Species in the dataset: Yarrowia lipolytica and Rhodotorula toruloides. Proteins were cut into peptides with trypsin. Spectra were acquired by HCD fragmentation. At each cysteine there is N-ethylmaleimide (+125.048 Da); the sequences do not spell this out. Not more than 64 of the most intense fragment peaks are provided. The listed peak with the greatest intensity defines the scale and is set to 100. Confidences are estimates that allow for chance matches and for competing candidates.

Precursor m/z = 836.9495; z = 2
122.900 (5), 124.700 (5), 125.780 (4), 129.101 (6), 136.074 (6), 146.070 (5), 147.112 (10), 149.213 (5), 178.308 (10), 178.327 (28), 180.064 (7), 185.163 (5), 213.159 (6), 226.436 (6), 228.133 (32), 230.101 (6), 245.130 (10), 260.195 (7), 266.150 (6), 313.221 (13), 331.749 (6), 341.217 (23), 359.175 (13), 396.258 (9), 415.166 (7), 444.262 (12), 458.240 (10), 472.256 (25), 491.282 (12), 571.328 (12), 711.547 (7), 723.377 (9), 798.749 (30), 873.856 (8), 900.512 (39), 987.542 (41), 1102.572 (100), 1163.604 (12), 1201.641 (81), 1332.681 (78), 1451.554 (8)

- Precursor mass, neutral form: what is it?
  It comes to 1671.884 Da, via (m/z − 1.00728) × 2.

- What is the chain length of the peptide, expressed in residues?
  Residue count: 17.

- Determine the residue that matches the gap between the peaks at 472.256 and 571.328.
  That is a gap of 99.072, so it matches valine (V) (residue mass 99.068).

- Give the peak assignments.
  129.101 -> y1-H2O, 147.112 -> y1, 185.163 -> int(VI-CO), 213.159 -> int(VI), 228.133 -> b3, 245.130 -> int(IM), 260.195 -> y2, 313.221 -> a4, 341.217 -> b4, 444.262 -> a5, 472.256 -> b5, 491.282 -> y5, 571.328 -> b6, 723.377 -> y14++, 900.512 -> y9, 987.542 -> y10, 1102.572 -> y11, 1201.641 -> y12, 1332.681 -> y13

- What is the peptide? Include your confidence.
  AGVIMVDSPAQLGSSLK [99%]

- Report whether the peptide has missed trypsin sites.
  Count: 0.